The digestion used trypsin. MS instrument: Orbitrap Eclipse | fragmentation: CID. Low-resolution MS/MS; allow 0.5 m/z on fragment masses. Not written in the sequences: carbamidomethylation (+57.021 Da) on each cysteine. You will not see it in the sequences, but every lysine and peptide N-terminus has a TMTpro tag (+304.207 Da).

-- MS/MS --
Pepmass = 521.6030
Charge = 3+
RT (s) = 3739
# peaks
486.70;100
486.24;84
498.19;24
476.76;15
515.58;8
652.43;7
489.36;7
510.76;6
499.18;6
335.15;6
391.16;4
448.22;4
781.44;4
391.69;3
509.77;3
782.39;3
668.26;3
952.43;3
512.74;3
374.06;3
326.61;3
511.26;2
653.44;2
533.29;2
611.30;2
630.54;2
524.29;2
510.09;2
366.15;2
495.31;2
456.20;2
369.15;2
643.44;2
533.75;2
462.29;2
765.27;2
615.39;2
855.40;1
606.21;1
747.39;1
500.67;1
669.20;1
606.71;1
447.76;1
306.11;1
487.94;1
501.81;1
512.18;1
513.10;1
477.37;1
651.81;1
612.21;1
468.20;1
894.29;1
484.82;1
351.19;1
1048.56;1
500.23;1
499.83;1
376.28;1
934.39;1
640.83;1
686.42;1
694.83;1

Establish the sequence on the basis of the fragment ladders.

The precursor sits at m/z 521.6030 with charge 3+, so the neutral mass is 1561.787 Da.

y ladder from the C-terminus, baseline water + proton = 19.018:
y2 335.15: +316.13 = a mass that would fit C(+57.02) + R
y3 498.19: +163.04 = Y
y4 611.30: +113.11 = L/I
y5 668.26: +56.96 = G
Whole peptide (MH+) minus the last y ion: 894.53 = a gap (residues unknown)

b ladder from the N-terminus, baseline proton = 1.007:
b2 489.36: +488.35 = a mass that would fit A + L/I, or P + S, after taking off the terminal +304.21
b3 652.43: +163.07 = Y
b4 781.44: +129.01 = E
b6 952.43: +170.99 = a mass that would fit G + N

Given the precursor mass, the b ion at 781.44 and the y ion at 668.26 break bonds that are 114.10 apart: N

Combined: [488.35]YENGLY[316.13]. These steps give only the mass of each gap. L stands for leucine or isoleucine, which have the same mass.

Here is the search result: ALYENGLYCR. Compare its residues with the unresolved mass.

Gap 488.35 -> (+304.21)-AL (488.328)
Gap 316.13 -> C(+57.02)R (316.132)
Total: 1561.788 Da calculated, 1561.787 Da from the precursor.

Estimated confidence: confident
Ions assigned: y2 335.15, y3 498.19, y4 611.30, y5 668.26, y6(2+) 391.69, b2 489.36, b3 652.43, b4 781.44, b5(2+) 448.22, b6 952.43, b6(2+) 476.76, b7(2+) 533.29, b7-H2O(2+) 524.29, parent-H2O(3+) 515.58, y3 isotope 499.18, b3 isotope 653.44, y5 isotope 669.20